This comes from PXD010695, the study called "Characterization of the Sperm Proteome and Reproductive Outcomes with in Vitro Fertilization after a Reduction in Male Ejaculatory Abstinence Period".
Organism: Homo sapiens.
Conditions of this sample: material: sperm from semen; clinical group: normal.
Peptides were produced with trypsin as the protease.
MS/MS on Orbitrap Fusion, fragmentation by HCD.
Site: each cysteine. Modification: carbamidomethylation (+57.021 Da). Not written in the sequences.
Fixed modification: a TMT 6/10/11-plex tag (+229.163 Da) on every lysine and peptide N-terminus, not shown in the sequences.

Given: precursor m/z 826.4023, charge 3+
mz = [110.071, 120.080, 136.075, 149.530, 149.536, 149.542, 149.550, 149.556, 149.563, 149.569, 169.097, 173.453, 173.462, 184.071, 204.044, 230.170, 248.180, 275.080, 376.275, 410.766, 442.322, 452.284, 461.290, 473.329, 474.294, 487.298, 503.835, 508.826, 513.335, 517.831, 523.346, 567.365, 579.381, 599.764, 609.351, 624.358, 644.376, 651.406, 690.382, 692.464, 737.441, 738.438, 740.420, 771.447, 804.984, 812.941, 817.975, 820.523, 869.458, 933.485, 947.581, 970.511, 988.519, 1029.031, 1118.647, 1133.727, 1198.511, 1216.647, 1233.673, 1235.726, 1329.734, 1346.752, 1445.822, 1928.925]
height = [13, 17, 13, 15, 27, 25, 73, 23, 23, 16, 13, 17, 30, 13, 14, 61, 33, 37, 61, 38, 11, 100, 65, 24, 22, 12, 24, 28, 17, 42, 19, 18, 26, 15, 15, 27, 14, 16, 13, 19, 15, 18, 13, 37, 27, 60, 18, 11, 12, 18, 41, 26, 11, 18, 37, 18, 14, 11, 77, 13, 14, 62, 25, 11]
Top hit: FTYVTELNNDMEM[Oxidation]MHK
Reliability: low
Next best: FTYVTELNNDM[Oxidation]EMMHK (very low)
These differ only in where the modification sits.
Protein's organism: Homo sapiens | Measured neutral mass: 2476.185 Da
Fragment annotation (first sequence): 110.07 [imm H], 120.08 [imm F], 136.08 [imm Y], 230.17 [whole tag], 376.28 [y1], 513.34 [y2], 644.38 [y3], 740.42 [b4], 970.51 [b6]